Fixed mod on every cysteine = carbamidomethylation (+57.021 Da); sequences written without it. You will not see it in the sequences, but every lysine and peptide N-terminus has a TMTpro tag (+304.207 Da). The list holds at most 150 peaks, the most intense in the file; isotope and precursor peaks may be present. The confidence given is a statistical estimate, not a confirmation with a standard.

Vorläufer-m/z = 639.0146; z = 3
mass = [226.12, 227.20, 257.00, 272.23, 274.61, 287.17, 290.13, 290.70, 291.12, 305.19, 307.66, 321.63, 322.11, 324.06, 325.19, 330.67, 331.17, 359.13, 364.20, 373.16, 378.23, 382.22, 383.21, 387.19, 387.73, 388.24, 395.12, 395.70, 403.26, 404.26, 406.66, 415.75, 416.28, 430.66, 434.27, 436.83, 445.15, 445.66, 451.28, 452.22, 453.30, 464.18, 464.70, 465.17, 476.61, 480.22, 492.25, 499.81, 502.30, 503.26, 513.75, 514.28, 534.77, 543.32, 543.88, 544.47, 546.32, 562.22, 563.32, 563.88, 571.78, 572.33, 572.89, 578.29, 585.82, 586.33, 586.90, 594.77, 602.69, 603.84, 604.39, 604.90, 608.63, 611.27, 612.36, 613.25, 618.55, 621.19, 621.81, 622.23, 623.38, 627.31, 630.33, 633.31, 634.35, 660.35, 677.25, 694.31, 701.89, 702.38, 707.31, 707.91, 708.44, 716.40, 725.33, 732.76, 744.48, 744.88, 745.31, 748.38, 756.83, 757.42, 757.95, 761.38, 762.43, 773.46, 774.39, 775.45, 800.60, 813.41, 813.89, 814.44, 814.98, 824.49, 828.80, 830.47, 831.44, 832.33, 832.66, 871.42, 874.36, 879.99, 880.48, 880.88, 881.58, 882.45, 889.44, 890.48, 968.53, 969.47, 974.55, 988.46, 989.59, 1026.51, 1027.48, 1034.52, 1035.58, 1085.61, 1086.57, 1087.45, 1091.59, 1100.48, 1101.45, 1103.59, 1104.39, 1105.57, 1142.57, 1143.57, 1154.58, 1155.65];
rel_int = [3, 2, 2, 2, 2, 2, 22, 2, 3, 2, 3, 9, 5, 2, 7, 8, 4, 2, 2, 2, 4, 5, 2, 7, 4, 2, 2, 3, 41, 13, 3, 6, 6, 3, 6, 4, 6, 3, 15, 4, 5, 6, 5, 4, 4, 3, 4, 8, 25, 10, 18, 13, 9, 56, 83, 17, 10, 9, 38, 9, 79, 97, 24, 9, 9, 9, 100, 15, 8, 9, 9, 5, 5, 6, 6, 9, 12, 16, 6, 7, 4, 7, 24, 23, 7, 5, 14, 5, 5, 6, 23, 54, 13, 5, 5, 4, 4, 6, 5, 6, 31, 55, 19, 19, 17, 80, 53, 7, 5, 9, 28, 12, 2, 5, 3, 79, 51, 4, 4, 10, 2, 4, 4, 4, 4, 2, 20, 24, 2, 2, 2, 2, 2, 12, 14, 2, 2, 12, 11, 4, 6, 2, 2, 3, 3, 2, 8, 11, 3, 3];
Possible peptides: {"EEPLGPVQQMVLDR": "99%"}
Mods: only the fixed ones; Molecular formula: C77[13C]7H140N20[15N]2O26S; Monoisotopic mass: 1914.0205 Da; Mass error: +0.7 ppm; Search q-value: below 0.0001; Protein's organism: Streptomyces formicae; Precursor neutral mass: 1914.022 Da; Residues whose order the peaks leave open: D13-R14
Peak identities:
773.46  b(4)
571.78  y(10)^2
830.47  b(5)
543.32  y(9)^2
831.44  b(5) 13C
403.26  y(3)
563.32  b(2)
756.83  b(11)^2
502.30  y(4)
633.31  y(5)
707.31  b(10)^2
290.13  y(2)
889.44  y(7)
761.38  y(6)
513.75  b(7)^2
404.26  y(3) 13C
1085.61  y(9)
1026.51  b(7)
871.42  y(7)-18 or b(13)^2
503.26  y(4) 13C
813.41  b(12)^2
578.29  b(8)^2
1142.57  y(10)
634.35  y(5) 13C
434.27  b(1)
660.35  b(3)
1154.58  b(8)
988.46  y(8)

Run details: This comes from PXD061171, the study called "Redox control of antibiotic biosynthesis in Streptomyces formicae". Taxon: Streptomyces formicae. Conditions of this sample: material: whole-cell biomass; medium: SFM agar; time: 5 days growth. Digested with trypsin. Measured on Orbitrap Eclipse (CID). The fragment scans are low resolution (about ±0.5 m/z).